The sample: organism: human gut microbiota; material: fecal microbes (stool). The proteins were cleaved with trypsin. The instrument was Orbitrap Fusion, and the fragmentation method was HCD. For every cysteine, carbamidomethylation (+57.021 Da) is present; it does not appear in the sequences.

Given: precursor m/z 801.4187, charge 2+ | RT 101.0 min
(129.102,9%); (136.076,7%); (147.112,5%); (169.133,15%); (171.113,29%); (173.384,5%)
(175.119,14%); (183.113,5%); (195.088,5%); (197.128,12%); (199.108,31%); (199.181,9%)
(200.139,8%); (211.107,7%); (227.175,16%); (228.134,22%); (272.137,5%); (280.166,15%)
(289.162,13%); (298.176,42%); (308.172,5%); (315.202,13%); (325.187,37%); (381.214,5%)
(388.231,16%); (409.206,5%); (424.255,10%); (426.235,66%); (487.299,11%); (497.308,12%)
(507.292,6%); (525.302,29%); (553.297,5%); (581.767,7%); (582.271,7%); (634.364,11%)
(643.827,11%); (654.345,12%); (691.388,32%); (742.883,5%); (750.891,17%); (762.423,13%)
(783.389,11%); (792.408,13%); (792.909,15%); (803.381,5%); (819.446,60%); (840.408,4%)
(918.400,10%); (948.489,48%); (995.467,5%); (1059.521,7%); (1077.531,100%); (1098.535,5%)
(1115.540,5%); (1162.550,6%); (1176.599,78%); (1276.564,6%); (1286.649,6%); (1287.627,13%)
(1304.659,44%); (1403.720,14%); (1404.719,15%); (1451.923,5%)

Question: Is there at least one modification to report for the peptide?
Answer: None.

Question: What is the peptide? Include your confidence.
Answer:
  TPVQVEEGAGFVVNR	99%

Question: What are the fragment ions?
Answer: 1077.531 is y(10); 1176.599 is y(11); 426.235 is b(4); 819.446 is y(8); 948.489 is y(9); 1304.659 is y(12); 298.176 is b(3); 325.187 is PVQ internal; 691.388 is y(6); 199.108 is b(2); 171.113 is a(2); 525.302 is b(5); 228.134 is VQ internal; 750.891 is y(14)++; 388.231 is y(3); 280.166 is b(3)-H2O; 1404.719 is y(13) isotope; 792.909 is p-NH3++; 169.133 is PV-CO internal; 175.119 is y(1); 1403.720 is y(13); 289.162 is y(2); 762.423 is y(7); 1287.627 is y(12)-NH3; 792.408 is p-H2O++; 654.345 is b(6); 497.308 is a(5); 197.128 is PV internal; 783.389 is b(7); 643.827 is y(12)-H2O++; 487.299 is y(4); 634.364 is y(5); 424.255 is PVQV internal; 200.139 is VQ-CO internal; 1059.521 is y(10)-H2O; 1286.649 is y(12)-H2O; 507.292 is b(5)-H2O; 272.137 is y(2)-NH3; 409.206 is b(4)-NH3; 1115.540 is b(11); 553.297 is PVQVE internal; 840.408 is b(8)

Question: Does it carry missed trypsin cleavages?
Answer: The peptide contains none.

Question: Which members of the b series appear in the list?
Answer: b2, b3, b4, b5, b6, b7, b8 and b11.

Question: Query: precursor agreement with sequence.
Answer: Calculated m/z: 801.4177; error: +1.2 ppm.

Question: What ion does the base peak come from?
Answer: m/z 1077.531 represents y(10), namely the last 10 residues (EEGAGFVVNR), charge 1+.